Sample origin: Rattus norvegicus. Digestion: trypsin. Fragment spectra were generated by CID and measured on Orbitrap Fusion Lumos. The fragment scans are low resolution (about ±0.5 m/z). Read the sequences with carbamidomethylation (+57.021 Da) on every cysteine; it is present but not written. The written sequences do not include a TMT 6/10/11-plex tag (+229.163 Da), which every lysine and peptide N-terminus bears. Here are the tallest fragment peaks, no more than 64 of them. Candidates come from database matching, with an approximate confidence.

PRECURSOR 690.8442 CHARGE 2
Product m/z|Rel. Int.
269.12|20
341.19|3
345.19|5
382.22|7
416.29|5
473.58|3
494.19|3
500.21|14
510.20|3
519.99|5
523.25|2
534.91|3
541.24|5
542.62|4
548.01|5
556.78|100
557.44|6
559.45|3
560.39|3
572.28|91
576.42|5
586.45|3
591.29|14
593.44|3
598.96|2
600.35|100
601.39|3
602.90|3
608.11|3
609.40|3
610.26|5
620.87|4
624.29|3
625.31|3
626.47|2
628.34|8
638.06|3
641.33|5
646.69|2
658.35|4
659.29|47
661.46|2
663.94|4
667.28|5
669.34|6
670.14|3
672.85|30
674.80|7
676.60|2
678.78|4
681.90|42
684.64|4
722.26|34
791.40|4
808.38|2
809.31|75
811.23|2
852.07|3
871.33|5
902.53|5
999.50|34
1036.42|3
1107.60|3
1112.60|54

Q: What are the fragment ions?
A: y_2 at 269.12, y_3 at 382.22, y_4 at 510.20, y_6 at 722.26, y_7 at 809.31, y_10 at 1036.42, b_1 at 345.19, b_2 at 416.29, b_4 at 572.28, b_5 at 659.29, b_8 at 999.50, b_9 at 1112.60, y_7-H2O at 791.40, b_5-H2O at 641.33, parent-H2O^2 at 681.90

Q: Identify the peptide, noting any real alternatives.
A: DAGVSPDQISY
Probability correct: 0.99
Close rivals: none close

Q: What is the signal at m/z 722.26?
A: The m/z 722.26 peak is y_6, meaning the last 6 residues (PDQISY), charge 1+.

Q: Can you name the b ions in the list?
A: b1, b2, b4, b5, b8 and b9.

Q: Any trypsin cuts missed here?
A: No, none.